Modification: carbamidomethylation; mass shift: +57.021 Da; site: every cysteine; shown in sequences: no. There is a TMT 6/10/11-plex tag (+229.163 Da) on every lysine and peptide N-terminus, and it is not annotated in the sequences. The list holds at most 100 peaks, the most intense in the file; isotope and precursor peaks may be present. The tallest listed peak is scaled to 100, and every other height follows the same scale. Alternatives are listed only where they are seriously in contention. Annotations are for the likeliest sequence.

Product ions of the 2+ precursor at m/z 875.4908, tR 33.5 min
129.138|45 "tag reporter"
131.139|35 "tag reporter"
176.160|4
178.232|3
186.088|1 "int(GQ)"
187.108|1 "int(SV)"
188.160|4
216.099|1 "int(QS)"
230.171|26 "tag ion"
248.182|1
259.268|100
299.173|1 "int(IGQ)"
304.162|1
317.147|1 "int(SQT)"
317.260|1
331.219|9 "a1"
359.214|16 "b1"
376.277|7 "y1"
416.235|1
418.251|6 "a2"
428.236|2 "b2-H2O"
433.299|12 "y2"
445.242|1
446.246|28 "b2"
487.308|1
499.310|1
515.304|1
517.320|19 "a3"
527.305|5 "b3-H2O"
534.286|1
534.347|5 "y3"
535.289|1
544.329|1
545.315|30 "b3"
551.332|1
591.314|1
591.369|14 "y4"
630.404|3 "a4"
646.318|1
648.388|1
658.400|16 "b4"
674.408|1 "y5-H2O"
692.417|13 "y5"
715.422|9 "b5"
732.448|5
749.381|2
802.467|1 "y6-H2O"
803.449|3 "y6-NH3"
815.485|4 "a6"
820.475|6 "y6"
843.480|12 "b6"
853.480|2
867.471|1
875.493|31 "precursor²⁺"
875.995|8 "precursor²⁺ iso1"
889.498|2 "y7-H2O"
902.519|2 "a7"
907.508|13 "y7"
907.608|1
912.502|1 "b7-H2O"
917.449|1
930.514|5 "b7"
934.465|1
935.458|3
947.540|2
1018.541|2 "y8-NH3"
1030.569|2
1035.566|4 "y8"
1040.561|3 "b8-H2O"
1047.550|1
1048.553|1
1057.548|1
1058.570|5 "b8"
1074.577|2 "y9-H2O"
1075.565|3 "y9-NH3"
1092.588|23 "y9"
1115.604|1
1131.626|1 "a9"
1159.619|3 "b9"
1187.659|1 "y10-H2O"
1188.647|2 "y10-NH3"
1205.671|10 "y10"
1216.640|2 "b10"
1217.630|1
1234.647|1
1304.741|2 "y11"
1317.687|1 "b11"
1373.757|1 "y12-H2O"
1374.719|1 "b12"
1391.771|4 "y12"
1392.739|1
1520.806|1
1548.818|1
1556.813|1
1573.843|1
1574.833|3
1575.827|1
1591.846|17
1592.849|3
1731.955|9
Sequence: ESVIGQSQTGTGK - 99%
Elemental formula: C68[13C]8H130N18[15N]2O26
Monoisotopic mass: 1748.9674 Da
Mass error: -0.2 ppm
Intensity explained: 71%
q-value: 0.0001
Source protein: DEAD-box ATP-dependent RNA helicase CshB (cshB, P54475)
Measured neutral mass: 1748.967 Da

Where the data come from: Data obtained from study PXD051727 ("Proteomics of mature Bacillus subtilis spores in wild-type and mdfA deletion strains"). Sample source (organism): Bacillus subtilis PY79. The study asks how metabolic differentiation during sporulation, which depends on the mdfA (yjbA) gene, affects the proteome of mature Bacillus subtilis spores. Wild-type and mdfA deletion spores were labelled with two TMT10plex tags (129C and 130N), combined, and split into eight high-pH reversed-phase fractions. Recorded for this sample: strain: PY79; material: mature spores; extract: high pH reversed-phase peptide fraction; fraction: 4. The proteins underwent trypsin digestion. MS used: Orbitrap Fusion.